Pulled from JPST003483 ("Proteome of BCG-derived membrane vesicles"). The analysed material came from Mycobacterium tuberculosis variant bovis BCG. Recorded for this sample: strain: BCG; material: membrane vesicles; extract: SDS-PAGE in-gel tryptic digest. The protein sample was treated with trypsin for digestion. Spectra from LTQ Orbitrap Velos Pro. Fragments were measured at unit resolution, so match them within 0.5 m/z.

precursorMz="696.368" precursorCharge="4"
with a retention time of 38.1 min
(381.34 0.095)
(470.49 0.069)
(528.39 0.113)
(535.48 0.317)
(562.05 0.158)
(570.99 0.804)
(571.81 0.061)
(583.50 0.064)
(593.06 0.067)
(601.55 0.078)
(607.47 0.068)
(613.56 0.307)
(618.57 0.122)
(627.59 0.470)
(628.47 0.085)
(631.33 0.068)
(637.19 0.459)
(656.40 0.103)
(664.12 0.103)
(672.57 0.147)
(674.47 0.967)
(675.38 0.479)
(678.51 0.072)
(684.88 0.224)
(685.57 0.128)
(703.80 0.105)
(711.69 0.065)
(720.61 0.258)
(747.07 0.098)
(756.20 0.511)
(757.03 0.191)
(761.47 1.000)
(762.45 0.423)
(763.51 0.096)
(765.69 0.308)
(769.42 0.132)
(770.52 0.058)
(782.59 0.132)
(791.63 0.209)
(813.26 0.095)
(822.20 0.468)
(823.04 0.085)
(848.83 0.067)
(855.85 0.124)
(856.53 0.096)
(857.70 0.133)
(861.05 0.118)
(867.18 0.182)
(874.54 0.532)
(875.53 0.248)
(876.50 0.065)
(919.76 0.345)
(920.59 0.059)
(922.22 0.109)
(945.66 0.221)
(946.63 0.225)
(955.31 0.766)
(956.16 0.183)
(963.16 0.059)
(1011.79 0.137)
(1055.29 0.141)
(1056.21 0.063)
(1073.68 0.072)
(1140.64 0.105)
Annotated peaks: 381.34 y7 2+; 535.48 b11 2+; 570.99 b12 2+; 601.55 y11 2+; 627.59 b13 2+; 637.19 y12 2+; 656.40 y6-H2O; 672.57 y13 2+; 674.47 y6; 675.38 y6 isotope; 684.88 b14 2+; 711.69 b15-H2O 2+; 720.61 b15 2+; 747.07 b16-H2O 2+; 756.20 b16 2+; 761.47 y7; 762.45 y7 isotope; 765.69 y15 2+; 782.59 b8; 791.63 b17 2+; 822.20 y16 2+; 855.85 b18 2+; 856.53 y8-H2O; 857.70 y17 2+; 867.18 y26 3+; 874.54 y8; 875.53 y8 isotope; 919.76 b19 2+; 922.22 y18 2+; 945.66 y9; 955.31 b20 2+; 1011.79 b21 2+; 1055.29 b22 2+; 1073.68 y10; 1140.64 b12
Peptide call: ALSSRPAVSAEAIDAAAQQALSPFEGPK
Chance of being right: 0.99
Next best: none close
Molecular formula: C121H196N34O41
Monoisotopic mass: 2781.4297 Da
Matched intensity: 78%
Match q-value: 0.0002
Measured neutral mass: 2781.443 Da
Stretches of unproven order: A1-L2, S3-V8, S9-A10, P23-K28